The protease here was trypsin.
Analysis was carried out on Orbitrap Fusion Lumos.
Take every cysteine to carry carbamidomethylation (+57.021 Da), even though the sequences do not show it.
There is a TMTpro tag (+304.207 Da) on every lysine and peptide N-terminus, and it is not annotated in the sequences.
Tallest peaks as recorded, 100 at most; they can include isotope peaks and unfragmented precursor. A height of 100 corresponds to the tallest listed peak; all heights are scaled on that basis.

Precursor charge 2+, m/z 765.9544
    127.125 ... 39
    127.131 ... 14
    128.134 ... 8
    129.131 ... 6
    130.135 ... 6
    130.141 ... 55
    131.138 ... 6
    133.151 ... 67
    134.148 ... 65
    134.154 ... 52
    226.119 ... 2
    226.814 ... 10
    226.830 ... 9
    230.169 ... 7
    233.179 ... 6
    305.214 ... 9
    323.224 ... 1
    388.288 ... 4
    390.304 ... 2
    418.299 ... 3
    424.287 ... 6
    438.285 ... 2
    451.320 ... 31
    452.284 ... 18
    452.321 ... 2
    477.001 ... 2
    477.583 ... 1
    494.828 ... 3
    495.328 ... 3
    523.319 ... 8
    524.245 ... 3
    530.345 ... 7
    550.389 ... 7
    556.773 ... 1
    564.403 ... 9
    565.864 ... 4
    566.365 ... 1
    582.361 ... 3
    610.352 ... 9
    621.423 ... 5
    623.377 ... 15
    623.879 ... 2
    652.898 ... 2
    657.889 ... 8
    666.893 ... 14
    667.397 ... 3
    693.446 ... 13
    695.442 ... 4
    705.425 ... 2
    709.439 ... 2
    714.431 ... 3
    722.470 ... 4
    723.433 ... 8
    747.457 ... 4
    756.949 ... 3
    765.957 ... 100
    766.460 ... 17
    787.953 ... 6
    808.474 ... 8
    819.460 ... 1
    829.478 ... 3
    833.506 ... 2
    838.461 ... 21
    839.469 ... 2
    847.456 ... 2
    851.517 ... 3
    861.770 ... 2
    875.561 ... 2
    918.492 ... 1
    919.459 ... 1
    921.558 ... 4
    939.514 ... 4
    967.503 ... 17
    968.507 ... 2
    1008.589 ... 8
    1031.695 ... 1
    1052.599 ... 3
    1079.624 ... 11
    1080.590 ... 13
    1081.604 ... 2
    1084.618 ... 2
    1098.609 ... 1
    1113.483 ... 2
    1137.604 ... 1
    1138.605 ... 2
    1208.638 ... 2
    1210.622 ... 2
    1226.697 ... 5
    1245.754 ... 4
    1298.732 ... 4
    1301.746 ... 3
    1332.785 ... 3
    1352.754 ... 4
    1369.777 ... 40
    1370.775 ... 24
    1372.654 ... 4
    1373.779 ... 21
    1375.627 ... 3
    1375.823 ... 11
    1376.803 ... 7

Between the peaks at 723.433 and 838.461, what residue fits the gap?
Between the peaks lies a gap of 115.028, matching aspartate (D), for which the residue mass is 115.027.

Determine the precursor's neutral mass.
Using (m/z − 1.00728) × 2, the mass is 1529.894 Da.

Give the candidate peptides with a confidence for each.
1) FASLDELK [confident, 99%]

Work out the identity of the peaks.
127.125 -> tag reporter, 127.131 -> tag reporter, 128.134 -> tag reporter, 129.131 -> tag reporter, 130.135 -> tag reporter, 130.141 -> tag reporter, 131.138 -> tag reporter, 133.151 -> tag reporter, 134.148 -> tag reporter, 134.154 -> tag reporter, 305.214 -> whole tag, 424.287 -> a1+, 451.320 -> y1+, 452.284 -> b1+, 452.321 -> y1+ isotope, 523.319 -> b2+, 564.403 -> y2+, 582.361 -> a3+, 610.352 -> b3+, 693.446 -> y3+, 695.442 -> a4+, 705.425 -> b4-H2O+, 723.433 -> b4+, 756.949 -> prec-H2O++, 765.957 -> prec++, 766.460 -> prec++ isotope, 808.474 -> y4+, 838.461 -> b5+, 839.469 -> b5+ isotope, 921.558 -> y5+, 939.514 -> a6+, 967.503 -> b6+, 968.507 -> b6+ isotope, 1008.589 -> y6+, 1052.599 -> a7+, 1079.624 -> y7+, 1080.590 -> b7+